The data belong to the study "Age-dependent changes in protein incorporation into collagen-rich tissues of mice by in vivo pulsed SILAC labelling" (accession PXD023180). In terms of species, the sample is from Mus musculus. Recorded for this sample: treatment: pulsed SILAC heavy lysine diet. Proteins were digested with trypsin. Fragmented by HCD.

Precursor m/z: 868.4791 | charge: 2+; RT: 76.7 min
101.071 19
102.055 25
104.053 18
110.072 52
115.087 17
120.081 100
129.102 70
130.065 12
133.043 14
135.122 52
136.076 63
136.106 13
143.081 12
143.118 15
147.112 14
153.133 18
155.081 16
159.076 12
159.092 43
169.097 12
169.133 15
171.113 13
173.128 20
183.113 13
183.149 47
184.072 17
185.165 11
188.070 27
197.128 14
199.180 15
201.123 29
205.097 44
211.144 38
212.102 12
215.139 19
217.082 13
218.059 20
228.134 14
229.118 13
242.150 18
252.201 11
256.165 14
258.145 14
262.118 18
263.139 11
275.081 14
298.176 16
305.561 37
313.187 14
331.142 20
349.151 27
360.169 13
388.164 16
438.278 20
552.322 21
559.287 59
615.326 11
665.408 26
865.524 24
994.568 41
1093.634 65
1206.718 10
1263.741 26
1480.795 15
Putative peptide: AAIGC[+57.0215]GIVESILNWVK[+6.0201]
Match confidence: 99%
Modifications: carbamidomethylation on C5 and a heavy SILAC label on K16
Molecular formula: C72[13C]6H128N20O22S
Monoisotopic mass: 1734.9434 Da
Share of listed intensity explained: 35%
Bond coverage: 13 of 15
Protein: DNA topoisomerase 2-alpha (Top2a, Q01320)
Residues: 400-415
Protein's organism: Mus musculus
Neutral mass: 1734.944 Da
Fragment annotation: [(1093.634, "y9"), (135.122, "y1-18"), (159.092, "W immonium"), (994.568, "y8"), (1263.741, "y11"), (665.408, "y5"), (102.055, "E immonium"), (865.524, "y7"), (552.322, "y4"), (438.278, "y3"), (331.142, "IGC[+57.0215] internal"), (153.133, "y1"), (242.150, "AIG internal"), (115.087, "a2"), (388.164, "IGC[+57.0215]G internal"), (1480.795, "y13"), (275.081, "GC[+57.0215]G internal"), (256.165, "b3"), (313.187, "b4"), (133.043, "C(cam) immonium"), (136.106, "y1-17"), (143.081, "b2"), (252.201, "y2"), (1206.718, "y10")]